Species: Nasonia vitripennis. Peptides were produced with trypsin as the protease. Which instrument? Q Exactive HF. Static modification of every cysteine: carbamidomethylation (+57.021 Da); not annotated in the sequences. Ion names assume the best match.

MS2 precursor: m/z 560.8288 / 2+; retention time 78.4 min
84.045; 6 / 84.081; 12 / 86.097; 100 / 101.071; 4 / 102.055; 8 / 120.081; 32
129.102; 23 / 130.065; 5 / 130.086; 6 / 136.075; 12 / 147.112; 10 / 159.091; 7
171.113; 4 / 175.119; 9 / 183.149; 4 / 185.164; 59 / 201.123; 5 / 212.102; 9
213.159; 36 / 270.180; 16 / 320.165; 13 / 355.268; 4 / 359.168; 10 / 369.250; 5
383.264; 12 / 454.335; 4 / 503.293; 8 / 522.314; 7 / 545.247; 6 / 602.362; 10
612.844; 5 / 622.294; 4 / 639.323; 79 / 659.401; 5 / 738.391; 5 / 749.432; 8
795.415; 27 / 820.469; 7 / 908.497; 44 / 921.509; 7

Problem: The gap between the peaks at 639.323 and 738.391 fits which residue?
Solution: gap=99.068; residue=valine (V); residue mass=99.068

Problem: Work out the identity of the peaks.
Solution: 175.119: y1 +R, 639.323: y5, 320.165: y5^2, 738.391: y6 +V, 795.415: y7 +G, 908.497: y8 +L, 213.159: b2 +LV, 383.264: b4 +LG, 622.294: y5-NH3, 185.164: a2, 355.268: a4, 171.113: LG internal, 270.180: VLG internal, 369.250: VLGV internal, 86.097: imm L/I, 120.081: imm F, 136.075: imm Y

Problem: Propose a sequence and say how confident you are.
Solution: LVLGVPFYGR
Conf.: 0.99

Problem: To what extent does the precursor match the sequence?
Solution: Computed m/z 560.8293, giving -0.9 ppm error.